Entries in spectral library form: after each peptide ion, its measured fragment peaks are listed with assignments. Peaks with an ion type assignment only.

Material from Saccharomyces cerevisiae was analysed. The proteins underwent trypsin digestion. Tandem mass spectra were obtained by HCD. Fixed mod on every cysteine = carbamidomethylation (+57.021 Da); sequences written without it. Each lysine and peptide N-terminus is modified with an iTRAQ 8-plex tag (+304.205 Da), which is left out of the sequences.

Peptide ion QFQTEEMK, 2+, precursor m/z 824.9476
```
276.13  19 internal-FQ
305.21  61 tag ion
405.28  55 a1
433.27  100 b1
451.32  45 y1
552.35  17 a2
580.34  37 b2
582.36  35 y2
680.41  10 a3
708.40  43 b3
711.40  25 y3
781.45  8 a4
809.45  23 b4
840.45  15 y4
938.49  24 b5
941.49  22 y5
1039.54  9 a6
1067.53  27 b6
1198.57  7 b7
```
Match confidence: high

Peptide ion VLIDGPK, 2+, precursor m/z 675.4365
```
305.21  52 tag ion
376.29  48 a1
404.28  100 b1
451.32  28 y1
489.37  5 a2
517.37  61 b2
548.37  30 y2
587.38  3 y3-H2O
602.45  8 a3
605.39  74 y3
630.45  13 b3
720.42  22 y4
745.48  34 b4
802.50  7 b5
833.50  9 y5
946.59  6 y6
```
Match confidence: high

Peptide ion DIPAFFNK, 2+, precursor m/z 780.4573
```
305.21  27 tag ion
420.24  100 b1
451.32  26 y1
505.33  20 a2
533.33  37 b2
565.36  12 y2
701.41  19 b4
712.44  17 y3
859.50  18 y4
1027.59  28 y6
```
Match confidence: high